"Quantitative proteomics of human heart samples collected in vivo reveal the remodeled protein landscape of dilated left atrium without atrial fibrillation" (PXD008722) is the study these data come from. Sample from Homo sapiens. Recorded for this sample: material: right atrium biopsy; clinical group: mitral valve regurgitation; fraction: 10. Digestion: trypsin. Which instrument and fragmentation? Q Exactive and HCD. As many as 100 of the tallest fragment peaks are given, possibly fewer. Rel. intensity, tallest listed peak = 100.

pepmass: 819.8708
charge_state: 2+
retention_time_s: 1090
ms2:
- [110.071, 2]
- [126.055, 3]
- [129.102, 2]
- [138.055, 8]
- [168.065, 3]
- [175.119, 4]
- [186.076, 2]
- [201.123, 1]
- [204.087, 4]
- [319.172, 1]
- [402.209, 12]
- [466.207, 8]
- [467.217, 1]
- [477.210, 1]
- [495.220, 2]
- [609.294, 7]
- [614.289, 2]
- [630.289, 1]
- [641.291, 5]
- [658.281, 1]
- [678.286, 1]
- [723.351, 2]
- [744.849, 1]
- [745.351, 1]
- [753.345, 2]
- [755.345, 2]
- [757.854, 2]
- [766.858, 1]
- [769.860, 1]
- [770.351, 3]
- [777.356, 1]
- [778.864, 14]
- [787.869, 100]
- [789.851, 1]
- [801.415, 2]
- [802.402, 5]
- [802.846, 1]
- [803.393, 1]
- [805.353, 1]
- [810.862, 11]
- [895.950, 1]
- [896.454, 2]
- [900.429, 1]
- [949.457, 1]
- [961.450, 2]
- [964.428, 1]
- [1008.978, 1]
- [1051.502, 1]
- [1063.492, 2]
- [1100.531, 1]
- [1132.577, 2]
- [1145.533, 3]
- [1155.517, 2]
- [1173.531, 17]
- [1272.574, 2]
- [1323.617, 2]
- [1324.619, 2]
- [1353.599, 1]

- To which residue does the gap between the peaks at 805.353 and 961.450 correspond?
  That is a gap of 156.097, so it matches arginine (R) (residue mass 156.101).

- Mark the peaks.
    175.119 y1 +R
  319.172 y3 +GS
  466.207 y4 +M(ox)
  678.286 y6 +PD
  641.291 y10^2
  755.345 y12^2 +VE
  495.220 b4
  658.281 b5 +Y
  805.353 b6 +F
  961.450 b7 +R
  1173.531 b9 +PD
  402.209 y4-CH4SO
  614.289 y6-CH4SO
  964.428 y8-NH3
  609.294 y10-CH4SO^2
  723.351 y12-CH4SO^2
  477.210 b4-H2O
  1155.517 b9-H2O
  201.123 a2
  630.289 a5
  777.356 a6
  1145.533 a9
  787.869 parent-CH4SO^2
  810.862 parent-H2O^2
  110.071 Imm-H

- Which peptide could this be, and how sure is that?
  {"EVEHYFRPDM(ox)GSR": "firm"}

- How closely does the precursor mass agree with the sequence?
  By calculation the m/z is 819.8701, which means an error of +0.9 ppm.

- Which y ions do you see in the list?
  y1, y3, y4, y6, y10 and y12.

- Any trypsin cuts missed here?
  None present.